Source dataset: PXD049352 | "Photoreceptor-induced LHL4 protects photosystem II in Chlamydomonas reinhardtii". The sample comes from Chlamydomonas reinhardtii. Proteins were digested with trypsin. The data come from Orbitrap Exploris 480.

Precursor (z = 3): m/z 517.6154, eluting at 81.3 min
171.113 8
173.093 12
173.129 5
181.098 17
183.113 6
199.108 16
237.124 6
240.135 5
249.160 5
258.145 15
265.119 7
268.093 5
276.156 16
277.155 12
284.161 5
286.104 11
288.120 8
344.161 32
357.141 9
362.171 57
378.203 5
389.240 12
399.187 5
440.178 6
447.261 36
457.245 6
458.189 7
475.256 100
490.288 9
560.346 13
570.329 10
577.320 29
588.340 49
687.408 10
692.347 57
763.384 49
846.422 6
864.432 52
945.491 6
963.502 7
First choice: PTYLIVTADSTIEK [confident, 99%]
Modifications: none | Formula: C70H115N15O24 | Calculated mass: 1549.8239 Da | Bonds covered: 11 of 13 | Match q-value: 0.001 | From protein: Cytochrome b6-f complex iron-sulfur subunit, chloroplastic (petC, P49728) | Location: 114-127 | Organism: Chlamydomonas reinhardtii | Measured neutral mass: 1549.824 Da
Matched peaks:
* 171.113 = a2
* 173.093 = internal TA
* 181.098 = b2-18
* 199.108 = b2
* 237.124 = internal TY-28
* 249.160 = internal YL-28
* 258.145 = y2-18
* 265.119 = internal TY
* 276.156 = y2
* 277.155 = internal YL
* 288.120 = internal TAD
* 344.161 = b3-18
* 362.171 = b3
* 378.203 = internal TYL
* 389.240 = y3
* 447.261 = a4
* 457.245 = b4-18
* 475.256 = b4
* 490.288 = y4
* 560.346 = a5
* 570.329 = b5-18
* 577.320 = y5
* 588.340 = b5
* 687.408 = b6
* 692.347 = y6
* 763.384 = y7
* 846.422 = y8-18
* 864.432 = y8
* 945.491 = y9-18
* 963.502 = y9